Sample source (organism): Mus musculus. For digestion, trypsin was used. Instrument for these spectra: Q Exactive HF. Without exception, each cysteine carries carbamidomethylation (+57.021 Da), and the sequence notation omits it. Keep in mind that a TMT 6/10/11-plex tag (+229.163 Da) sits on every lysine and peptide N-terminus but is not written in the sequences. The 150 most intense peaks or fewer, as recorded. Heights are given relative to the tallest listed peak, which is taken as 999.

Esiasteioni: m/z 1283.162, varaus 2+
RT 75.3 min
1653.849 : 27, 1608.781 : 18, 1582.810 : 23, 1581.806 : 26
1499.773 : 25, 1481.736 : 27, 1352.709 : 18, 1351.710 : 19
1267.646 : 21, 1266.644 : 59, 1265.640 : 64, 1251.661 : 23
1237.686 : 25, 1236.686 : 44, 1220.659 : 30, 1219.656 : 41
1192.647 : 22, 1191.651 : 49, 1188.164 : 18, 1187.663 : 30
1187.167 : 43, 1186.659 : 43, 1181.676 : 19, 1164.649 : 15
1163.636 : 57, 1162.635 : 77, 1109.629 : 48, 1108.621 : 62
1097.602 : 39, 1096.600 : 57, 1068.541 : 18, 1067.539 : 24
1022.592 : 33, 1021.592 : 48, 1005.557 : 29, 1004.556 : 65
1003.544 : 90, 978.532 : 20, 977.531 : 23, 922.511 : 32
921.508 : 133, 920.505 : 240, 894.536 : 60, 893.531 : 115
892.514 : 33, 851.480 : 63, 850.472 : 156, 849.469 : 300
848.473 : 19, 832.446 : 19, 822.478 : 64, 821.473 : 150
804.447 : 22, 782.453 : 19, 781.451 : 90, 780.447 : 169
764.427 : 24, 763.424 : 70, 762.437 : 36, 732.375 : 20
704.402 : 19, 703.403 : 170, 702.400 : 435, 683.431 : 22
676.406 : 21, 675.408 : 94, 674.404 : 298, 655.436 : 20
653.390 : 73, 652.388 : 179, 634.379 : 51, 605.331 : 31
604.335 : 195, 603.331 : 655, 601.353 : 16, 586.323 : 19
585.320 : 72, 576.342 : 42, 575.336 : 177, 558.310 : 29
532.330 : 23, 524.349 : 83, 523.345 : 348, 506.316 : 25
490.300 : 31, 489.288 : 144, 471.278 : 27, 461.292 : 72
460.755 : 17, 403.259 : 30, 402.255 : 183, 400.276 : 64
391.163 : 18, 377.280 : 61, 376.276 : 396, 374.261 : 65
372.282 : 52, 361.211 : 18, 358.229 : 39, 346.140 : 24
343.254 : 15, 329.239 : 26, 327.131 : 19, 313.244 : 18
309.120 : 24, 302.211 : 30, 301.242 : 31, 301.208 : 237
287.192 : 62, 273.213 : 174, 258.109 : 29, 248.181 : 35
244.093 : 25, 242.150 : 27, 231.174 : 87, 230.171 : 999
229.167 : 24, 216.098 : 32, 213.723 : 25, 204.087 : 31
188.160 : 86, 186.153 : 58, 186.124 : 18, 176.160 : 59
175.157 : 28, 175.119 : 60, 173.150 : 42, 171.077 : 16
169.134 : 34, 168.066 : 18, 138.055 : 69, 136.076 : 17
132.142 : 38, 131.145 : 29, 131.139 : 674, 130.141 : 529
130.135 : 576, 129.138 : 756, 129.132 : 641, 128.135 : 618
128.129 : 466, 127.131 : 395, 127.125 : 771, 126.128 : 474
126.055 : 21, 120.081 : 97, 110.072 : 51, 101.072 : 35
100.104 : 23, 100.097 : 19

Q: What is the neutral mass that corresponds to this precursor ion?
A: 2564.309 Da, the result of (m/z minus 1.00728) times 2.

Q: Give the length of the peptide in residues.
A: 18 residues long.

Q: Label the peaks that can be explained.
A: 376.276 y(1), 523.345 y(2), 652.388 y(3), 780.447 y(4), 893.531 y(5), 1021.592 y(6), 1108.621 y(7), 1236.686 y(8), 1351.710 y(9), 301.208 b(1), 402.255 b(2), 489.288 b(3), 603.331 b(4), 702.400 b(5), 849.469 b(6), 920.505 b(7), 1067.539 b(8), 506.316 y(2)-NH3, 634.379 y(3)-H2O, 762.437 y(4)-H2O, 763.424 y(4)-NH3, 1219.656 y(8)-NH3, 1581.806 y(11)-CH4SO, 471.278 b(3)-H2O, 585.320 b(4)-H2O, 832.446 b(6)-NH3, 1003.544 b(8)-CH4SO, 1265.640 b(10)-CH4SO, 1608.781 b(13)-CH4SO, 273.213 a(1), 374.261 a(2), 461.292 a(3), 575.336 a(4), 674.404 a(5), 821.473 a(6), 892.514 a(7), 216.098 QS internal, 242.150 QI internal, 244.093 DQ internal, 258.109 QE internal, 391.163 FDQ internal, 101.072 immonium Q, 120.081 immonium F, 230.171 tag ion, 126.128 reporter, 127.125 reporter, 127.131 reporter, 128.129 reporter, 128.135 reporter, 129.132 reporter, 129.138 reporter, 130.135 reporter, 130.141 reporter, 131.139 reporter, 131.145 reporter, 132.142 reporter iso1, 231.174 tag ion iso1, 302.211 b(1) iso1, 377.280 y(1) iso1, 403.259 b(2) iso1, 524.349 y(2) iso1, 576.342 a(4) iso1, 586.323 b(4)-H2O iso1, 604.335 b(4) iso1, 653.390 y(3) iso1, 675.408 a(5) iso1, 676.406 a(5) iso2, 703.403 b(5) iso1, 704.402 b(5) iso2, 764.427 y(4)-NH3 iso1, 781.451 y(4) iso1, 782.453 y(4) iso2, 822.478 a(6) iso1, 850.472 b(6) iso1, 851.480 b(6) iso2, 894.536 y(5) iso1, 921.508 b(7) iso1, 922.511 b(7) iso2, 1004.556 b(8)-CH4SO iso1, 1005.557 b(8)-CH4SO iso2, 1022.592 y(6) iso1, 1068.541 b(8) iso1, 1109.629 y(7) iso1, 1220.659 y(8)-NH3 iso1, 1237.686 y(8) iso1, 1266.644 b(10)-CH4SO iso1, 1267.646 b(10)-CH4SO iso2, 1352.709 y(9) iso1, 1582.810 y(11)-CH4SO iso1

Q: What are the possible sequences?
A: ATSNVFAM(+15.99)FDQSQIQEFK 0.99